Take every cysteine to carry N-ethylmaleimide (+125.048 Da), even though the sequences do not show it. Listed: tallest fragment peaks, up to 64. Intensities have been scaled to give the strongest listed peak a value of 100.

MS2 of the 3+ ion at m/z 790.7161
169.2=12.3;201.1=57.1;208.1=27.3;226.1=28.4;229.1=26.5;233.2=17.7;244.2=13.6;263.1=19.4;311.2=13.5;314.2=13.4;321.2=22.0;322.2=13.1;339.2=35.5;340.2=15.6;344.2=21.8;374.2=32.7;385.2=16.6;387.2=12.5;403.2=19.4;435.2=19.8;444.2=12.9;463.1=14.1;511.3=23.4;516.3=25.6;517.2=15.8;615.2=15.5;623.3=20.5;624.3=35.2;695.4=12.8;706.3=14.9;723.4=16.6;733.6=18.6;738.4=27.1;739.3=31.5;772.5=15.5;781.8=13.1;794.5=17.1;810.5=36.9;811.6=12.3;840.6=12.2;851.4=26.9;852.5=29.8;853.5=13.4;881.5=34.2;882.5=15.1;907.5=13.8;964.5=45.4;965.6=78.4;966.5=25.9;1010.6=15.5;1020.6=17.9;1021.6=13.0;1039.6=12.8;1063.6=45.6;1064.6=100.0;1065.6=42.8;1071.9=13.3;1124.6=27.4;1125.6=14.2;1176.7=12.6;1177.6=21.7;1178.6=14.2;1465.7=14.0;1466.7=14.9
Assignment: VEDM[Oxidation]AELTCLNEASVLHNLK
Est. probability: 99%
Formula: C100H164N26O36S2
Monoisotopic mass: 2369.1243 Da
Cleavages seen: 12 of 19
Observed mass: 2369.126 Da
Order not shown by the fragments: V1-E2, M4-E6, L7-T8, C9-L10, N18-K20
Peak labels: y(3) (374.2); y(4) (511.3); y(5) (624.3); y(6) (723.4); y(7) (810.5); y(8) (881.5); y(9) (1010.6); y(10) (1124.6); y(12) (1465.7); y(12)++ (733.6); y(14)++ (840.6); y(18)++ (1071.9); b(2) (229.1); b(3) (344.2); a(2) (201.1); a(4) (463.1); y(7) M+1 (811.6); y(8) M+1 (882.5); y(10) M+1 (1125.6); y(12) M+1 (1466.7)

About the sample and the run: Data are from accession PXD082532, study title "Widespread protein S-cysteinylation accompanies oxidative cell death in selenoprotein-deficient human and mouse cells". The study's record names Homo sapiens and Mus musculus. The study asks whether disrupting selenocysteine metabolism upstream of GPX4 drives oxidative cell death, measuring protein S-cysteinylation. PSTK-knockout human HT-1080 cells and Txnrd1-knockout mouse Pfa1 cells were treated with or without buthionine sulfoximine to deplete glutathione, in the presence of liproxstatin-1, and cysteinylated, NEM-capped and unmodified cysteines were quantified in the same run. Enzyme used for proteolysis: trypsin. Fragment spectra were generated by HCD and measured on Orbitrap Fusion Lumos. Expect fragment mass errors of up to 0.5 m/z.